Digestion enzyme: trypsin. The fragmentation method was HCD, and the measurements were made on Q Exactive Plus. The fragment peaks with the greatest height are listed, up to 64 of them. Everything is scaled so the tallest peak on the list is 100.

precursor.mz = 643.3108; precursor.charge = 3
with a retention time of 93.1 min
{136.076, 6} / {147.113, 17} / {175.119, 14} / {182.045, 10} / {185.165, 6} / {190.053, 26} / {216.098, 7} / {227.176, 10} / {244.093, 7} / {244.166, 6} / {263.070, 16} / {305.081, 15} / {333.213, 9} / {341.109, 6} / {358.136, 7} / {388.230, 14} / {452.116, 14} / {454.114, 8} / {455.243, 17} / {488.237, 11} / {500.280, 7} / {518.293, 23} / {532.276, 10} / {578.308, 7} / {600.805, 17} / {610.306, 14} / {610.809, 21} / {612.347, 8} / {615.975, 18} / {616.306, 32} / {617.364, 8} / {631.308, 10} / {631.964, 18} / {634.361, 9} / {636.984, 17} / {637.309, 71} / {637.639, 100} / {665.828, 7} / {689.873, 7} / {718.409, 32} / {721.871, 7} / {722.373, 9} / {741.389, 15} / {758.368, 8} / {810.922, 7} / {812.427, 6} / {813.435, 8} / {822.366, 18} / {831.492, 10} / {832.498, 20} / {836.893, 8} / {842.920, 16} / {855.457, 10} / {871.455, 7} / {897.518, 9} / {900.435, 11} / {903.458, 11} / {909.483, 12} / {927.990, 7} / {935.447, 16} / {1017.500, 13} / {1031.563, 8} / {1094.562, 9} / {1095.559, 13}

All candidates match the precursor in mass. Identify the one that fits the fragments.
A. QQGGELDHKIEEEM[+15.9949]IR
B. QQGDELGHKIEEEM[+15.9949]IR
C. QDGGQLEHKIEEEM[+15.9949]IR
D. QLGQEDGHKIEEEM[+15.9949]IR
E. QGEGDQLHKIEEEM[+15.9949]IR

(C)

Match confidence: very strong, 99%
Labelled peaks:
y1	175.119
a2	216.098
b2	244.093
b4-NH3	341.109
b4	358.136
b9-H2O++	488.237
y4-CH4SO	500.280
y8++	532.276
y9++	600.805
prec-H2O+++	637.309
prec-NH3+++	637.639
y11-CH4SO++	689.873
y11++	721.871
y11++ isotope	722.373
y6-CH4SO	758.368
y14-CH4SO++	810.922
y6	822.366
y14++	842.920
y7-CH4SO	871.455
y15++	900.435
y7	935.447